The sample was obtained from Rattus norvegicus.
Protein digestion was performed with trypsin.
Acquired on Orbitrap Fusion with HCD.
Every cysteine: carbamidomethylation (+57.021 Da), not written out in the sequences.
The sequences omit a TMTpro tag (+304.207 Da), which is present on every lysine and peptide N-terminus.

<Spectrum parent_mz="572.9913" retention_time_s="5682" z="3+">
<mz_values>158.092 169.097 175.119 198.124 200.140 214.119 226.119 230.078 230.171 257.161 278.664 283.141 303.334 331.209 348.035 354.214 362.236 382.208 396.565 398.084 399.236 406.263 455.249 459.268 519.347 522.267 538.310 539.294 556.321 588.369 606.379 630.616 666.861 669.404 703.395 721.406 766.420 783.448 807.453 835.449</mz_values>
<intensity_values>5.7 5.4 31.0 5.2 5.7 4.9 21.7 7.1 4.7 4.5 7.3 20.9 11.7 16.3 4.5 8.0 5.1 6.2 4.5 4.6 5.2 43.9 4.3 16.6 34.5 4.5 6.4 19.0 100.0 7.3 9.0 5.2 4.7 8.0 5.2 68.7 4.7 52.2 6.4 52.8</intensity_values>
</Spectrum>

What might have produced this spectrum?
TLSDNVNLPQGVR
Est. probability: 99%

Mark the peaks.
m/z 175.119: y1
m/z 331.209: y3
m/z 459.268: y4
m/z 556.321: y5
m/z 278.664: y5++
m/z 669.404: y6
m/z 783.448: y7
m/z 406.263: b1
m/z 519.347: b2
m/z 606.379: b3
m/z 721.406: b4
m/z 835.449: b5
m/z 158.092: y1-NH3
m/z 257.161: y2-NH3
m/z 539.294: y5-NH3
m/z 766.420: y7-NH3
m/z 588.369: b3-H2O
m/z 703.395: b4-H2O
m/z 807.453: a5
m/z 198.124: int(PQ-CO)
m/z 214.119: int(NV)
m/z 226.119: int(PQ)
m/z 230.078: int(DN)
m/z 283.141: int(PQG)
m/z 382.208: int(PQGV)

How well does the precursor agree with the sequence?
Error +1.7 ppm vs. calculated m/z 572.9903.

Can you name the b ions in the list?
b1, b2, b3, b4 and b5.

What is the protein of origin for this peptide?
RCG50095 (rCG_50095, A6JVF0), residues 94 to 106; the same sequence is also encoded elsewhere (other genes: 1).